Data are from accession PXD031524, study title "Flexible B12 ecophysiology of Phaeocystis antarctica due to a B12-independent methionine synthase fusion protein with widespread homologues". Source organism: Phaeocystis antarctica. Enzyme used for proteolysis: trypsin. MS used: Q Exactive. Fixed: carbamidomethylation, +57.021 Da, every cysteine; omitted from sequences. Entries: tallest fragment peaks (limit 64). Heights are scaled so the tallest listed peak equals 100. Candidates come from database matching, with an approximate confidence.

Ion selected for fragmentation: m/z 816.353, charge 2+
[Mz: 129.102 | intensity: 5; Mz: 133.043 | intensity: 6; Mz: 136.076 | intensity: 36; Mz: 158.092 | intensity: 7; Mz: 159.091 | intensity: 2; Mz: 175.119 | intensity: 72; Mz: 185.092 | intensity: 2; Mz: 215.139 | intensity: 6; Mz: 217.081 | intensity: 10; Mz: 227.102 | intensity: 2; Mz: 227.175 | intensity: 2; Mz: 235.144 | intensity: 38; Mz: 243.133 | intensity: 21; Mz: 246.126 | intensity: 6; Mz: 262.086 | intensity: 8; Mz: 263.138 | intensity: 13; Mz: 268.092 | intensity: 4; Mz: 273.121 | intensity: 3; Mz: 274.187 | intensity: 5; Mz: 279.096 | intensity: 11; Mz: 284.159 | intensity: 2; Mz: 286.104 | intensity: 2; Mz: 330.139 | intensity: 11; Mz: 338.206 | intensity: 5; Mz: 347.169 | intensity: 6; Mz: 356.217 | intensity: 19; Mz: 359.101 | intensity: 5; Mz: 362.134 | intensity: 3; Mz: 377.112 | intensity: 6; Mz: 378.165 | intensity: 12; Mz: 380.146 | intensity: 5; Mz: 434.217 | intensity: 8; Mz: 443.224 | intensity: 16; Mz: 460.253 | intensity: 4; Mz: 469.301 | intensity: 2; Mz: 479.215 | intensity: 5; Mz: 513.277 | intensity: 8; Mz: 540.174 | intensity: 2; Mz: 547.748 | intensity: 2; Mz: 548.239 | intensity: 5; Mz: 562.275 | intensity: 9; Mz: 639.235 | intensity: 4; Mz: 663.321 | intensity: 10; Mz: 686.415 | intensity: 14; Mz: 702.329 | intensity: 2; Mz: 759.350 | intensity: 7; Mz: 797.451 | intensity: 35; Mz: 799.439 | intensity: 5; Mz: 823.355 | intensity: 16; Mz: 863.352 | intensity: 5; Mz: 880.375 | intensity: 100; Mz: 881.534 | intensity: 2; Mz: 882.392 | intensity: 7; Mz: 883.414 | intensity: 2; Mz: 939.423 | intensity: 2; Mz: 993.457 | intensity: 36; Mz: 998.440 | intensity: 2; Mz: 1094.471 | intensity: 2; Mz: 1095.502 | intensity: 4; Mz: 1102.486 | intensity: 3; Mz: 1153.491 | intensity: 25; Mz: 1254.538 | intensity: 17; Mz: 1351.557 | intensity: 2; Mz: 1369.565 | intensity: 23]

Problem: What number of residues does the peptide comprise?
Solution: It has 13 residues.

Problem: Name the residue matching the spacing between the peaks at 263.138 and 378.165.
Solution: The two peaks differ by 115.027; this matches aspartate (D), residue mass 115.027.

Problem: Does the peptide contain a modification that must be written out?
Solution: The answer is no.

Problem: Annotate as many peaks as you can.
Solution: 133.043 immonium C(cam); 136.076 immonium Y; 158.092 y1-17; 175.119 y1; 217.081 internal DT; 235.144 a2; 262.086 internal TC; 263.138 b2; 274.187 y2; 279.096 internal YD; 359.101 internal DTC-18; 362.134 internal YDT-18; 377.112 internal DTC; 378.165 b3; 380.146 internal YDT; 434.217 y3; 479.215 b4; 540.174 internal YDTC; 562.275 y4; 663.321 y5; 823.355 y6; 863.352 y7-17; 880.375 y7; 993.457 y8; 1153.491 y9; 1254.538 y10; 1351.557 y11-18; 1369.565 y11

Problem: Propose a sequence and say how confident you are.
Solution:
#1 VYDTCIGCTQCVR 99%

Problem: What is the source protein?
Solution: Photosystem I iron-sulfur center (psaC, G9FIA4), residues 7 to 19.

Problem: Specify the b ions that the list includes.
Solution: b2, b3 and b4.

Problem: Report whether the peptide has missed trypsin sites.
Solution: No missed cleavages.